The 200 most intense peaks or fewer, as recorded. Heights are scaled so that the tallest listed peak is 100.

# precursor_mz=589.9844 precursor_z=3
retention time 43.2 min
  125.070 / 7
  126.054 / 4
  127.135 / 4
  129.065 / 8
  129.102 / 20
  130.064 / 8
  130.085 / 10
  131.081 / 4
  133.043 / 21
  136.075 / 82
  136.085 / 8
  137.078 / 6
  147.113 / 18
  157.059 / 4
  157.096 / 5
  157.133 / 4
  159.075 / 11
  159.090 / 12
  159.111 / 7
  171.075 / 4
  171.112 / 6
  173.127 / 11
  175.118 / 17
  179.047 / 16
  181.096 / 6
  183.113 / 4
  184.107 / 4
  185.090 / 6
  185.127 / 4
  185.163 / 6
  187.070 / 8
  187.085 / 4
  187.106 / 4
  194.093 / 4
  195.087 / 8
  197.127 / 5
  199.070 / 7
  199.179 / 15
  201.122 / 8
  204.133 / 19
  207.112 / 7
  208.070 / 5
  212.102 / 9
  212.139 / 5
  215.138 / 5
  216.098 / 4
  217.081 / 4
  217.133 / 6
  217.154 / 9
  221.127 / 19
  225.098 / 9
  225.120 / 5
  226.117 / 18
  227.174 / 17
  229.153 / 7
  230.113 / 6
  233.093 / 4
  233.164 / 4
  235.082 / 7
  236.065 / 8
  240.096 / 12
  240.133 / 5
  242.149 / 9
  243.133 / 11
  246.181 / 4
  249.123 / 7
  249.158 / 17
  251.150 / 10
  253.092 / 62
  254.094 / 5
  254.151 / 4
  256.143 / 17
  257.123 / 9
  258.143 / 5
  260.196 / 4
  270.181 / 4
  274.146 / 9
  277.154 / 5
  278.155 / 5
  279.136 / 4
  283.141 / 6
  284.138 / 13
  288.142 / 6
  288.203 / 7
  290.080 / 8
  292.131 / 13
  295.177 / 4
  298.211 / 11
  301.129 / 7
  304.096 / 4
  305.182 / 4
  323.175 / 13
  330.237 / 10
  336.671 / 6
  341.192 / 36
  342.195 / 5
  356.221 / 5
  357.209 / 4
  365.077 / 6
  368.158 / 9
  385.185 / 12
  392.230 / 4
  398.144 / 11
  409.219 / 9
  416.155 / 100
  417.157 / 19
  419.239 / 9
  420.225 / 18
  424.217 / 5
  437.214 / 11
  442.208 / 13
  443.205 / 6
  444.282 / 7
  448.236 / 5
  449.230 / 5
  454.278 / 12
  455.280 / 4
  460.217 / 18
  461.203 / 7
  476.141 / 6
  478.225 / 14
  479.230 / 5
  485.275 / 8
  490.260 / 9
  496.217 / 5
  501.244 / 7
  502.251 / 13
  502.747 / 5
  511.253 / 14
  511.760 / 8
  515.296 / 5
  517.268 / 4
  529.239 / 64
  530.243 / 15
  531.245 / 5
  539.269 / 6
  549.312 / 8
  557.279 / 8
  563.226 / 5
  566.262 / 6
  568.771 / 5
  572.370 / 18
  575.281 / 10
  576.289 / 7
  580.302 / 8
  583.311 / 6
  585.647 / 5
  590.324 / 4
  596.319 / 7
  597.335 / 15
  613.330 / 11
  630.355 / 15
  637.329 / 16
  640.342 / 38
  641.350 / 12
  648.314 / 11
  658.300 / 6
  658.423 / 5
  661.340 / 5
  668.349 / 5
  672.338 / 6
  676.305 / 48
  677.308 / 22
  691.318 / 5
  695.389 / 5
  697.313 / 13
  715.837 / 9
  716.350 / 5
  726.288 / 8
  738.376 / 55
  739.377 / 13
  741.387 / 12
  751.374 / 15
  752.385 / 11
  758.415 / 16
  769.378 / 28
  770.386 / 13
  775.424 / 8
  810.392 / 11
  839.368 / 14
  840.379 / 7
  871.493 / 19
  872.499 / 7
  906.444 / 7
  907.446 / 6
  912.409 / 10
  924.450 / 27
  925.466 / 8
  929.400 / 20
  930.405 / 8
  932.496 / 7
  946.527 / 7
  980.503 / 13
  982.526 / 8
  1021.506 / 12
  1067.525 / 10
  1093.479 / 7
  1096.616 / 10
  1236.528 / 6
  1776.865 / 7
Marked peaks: y1-H2O = 129.102 | y1-NH3 = 130.085 | y1 = 147.113 | b2-H2O = 212.102 | y2-NH3 = 229.153 | b2 = 230.113 | y2 = 246.181 | y3-NH3 = 357.209 | b4-H2O = 460.217 | b4-NH3 = 461.203 | b4 = 478.225 | b4 M+1 = 479.230 | y4-NH3 = 485.275 | b5 = 575.281 | b5 M+1 = 576.289 | y10++ = 597.335 | y5-NH3 = 613.330 | y5 = 630.355 | b6 = 672.338 | y6-NH3 = 741.387 | b7-H2O = 751.374 | y6 = 758.415 | y7 = 871.493 | y7 M+1 = 872.499 | y8-NH3 = 982.526 | y9 = 1096.616
Suggested sequence: QTFTPPPQLQQQQVK - confident, 99%
PTMs: none
Formula: C79H126N22O24
Precursor error: -0.1 ppm
Matched intensity: 13%
Bonds covered: 9 of 14
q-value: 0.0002
Protein match: Small proline-rich protein 3 (SPRR3, Q9UBC9)
Residues whose order the peaks leave open: Q1-T2, F3-T4, P7-Q8

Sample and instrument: This one is from Homo sapiens. Saliva from people presenting with symptoms suggestive of tuberculosis was profiled by label-free shotgun proteomics to find candidate diagnostic protein biomarkers. Eleven confirmed TB cases were age-matched with eleven patients with other respiratory diseases, and pooled TB and non-TB samples were also run. Proteins were subjected to digestion with trypsin. MS/MS on Q Exactive, fragmentation by HCD.